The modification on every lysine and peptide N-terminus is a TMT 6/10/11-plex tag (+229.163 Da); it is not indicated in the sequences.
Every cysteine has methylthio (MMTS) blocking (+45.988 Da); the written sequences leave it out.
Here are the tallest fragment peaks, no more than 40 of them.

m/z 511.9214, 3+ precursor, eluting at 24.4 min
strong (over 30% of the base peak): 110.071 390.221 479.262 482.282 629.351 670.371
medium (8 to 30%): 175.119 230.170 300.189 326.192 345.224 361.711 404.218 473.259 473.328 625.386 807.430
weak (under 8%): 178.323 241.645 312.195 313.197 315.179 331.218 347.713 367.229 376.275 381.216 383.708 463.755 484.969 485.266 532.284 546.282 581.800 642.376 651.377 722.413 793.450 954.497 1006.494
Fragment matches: 175.12 = y1 +R, 345.22 = y3 +AV, 482.28 = y4 +H, 241.65 = y4++, 629.35 = y5 +F, 315.18 = y5++, 383.71 = y6++ +H, 331.22 = b1 +T, 1006.49 = y10-H3PO4, 670.37 = b6-H3PO4, 807.43 = b7-H3PO4, 404.22 = b7-H3PO4++, 954.50 = b8-H3PO4, 546.28 = b9-H3PO4++, 581.80 = b10-H3PO4++, 479.26 = precursor-H3PO4+++, 110.07 = imm. H, 230.17 = cleaved tag
Sequence: TVGGS(+79.97)GHFHAVR 0.95
Modified residues: phosphorylation on S5; Mass error: -1.9 ppm; Share of listed intensity explained: 62%; Bonds covered: 6 of 11; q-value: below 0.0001; Protein match: Obscurin (Obscn, A2AAJ9); Species: Mus musculus; Order taken from the database: V2-G6, A10-V11

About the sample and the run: The sample comes from Mus musculus. Recorded for this sample: strain: C57BL/6J; material: quadriceps muscle; extract: TiO2 phosphopeptide enrichment (acetyl-lysine flow-through); sex: female; mixed groups: young, aged, aged + Corylin, pooled reference. Enzymatic digestion was performed using trypsin. MS instrument: Orbitrap Fusion Lumos.